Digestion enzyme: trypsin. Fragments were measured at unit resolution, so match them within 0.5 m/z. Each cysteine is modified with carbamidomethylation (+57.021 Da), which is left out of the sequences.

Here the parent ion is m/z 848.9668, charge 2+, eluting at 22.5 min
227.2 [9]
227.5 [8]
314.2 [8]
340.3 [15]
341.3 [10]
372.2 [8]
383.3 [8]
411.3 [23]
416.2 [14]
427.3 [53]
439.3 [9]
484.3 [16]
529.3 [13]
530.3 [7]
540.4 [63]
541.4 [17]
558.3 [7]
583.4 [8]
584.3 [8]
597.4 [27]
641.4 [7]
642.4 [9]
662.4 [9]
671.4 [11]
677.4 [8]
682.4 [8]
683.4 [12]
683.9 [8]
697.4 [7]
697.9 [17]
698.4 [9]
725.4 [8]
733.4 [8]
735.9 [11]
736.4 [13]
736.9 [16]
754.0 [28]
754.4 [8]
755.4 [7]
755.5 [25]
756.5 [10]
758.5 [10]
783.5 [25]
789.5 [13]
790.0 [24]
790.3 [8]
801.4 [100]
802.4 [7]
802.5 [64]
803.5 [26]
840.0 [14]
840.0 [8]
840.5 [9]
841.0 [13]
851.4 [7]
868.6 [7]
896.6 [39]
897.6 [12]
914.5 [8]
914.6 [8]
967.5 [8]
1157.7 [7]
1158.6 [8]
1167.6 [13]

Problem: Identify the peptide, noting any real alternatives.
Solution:
- ILIAEGWIPRDELAT (0.99)

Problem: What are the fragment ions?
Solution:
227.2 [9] b2
227.5 [8] n/a
314.2 [8] n/a
340.3 [15] b3
341.3 [10] n/a
372.2 [8] n/a
383.3 [8] a4
411.3 [23] b4
416.2 [14] y4-NH3
427.3 [53] n/a
439.3 [9] n/a
484.3 [16] n/a
529.3 [13] n/a
530.3 [7] n/a
540.4 [63] b5
541.4 [17] b5+i
558.3 [7] n/a
583.4 [8] n/a
584.3 [8] n/a
597.4 [27] b6
641.4 [7] n/a
642.4 [9] n/a
662.4 [9] n/a
671.4 [11] n/a
677.4 [8] n/a
682.4 [8] n/a
683.4 [12] n/a
683.9 [8] n/a
697.4 [7] b12^2
697.9 [17] n/a
698.4 [9] n/a
725.4 [8] n/a
733.4 [8] n/a
735.9 [11] y13^2
736.4 [13] n/a
736.9 [16] n/a
754.0 [28] b13^2
754.4 [8] n/a
755.4 [7] n/a
755.5 [25] a7
756.5 [10] n/a
758.5 [10] n/a
783.5 [25] b7
789.5 [13] b14^2
790.0 [24] n/a
790.3 [8] n/a
801.4 [100] y7
802.4 [7] y7+i
802.5 [64] n/a
803.5 [26] n/a
840.0 [14] p-H2O^2
840.0 [8] n/a
840.5 [9] n/a
841.0 [13] n/a
851.4 [7] n/a
868.6 [7] a8
896.6 [39] b8
897.6 [12] b8+i
914.5 [8] y8
914.6 [8] n/a
967.5 [8] n/a
1157.7 [7] y10
1158.6 [8] n/a
1167.6 [13] n/a

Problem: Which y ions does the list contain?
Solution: y7, y8, y10 and y13.

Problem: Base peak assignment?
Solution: m/z 801.4 is assigned as y7, that is, the last 7 residues (PRDELAT), charge 1+.

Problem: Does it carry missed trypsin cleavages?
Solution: 1 left uncut: after R10.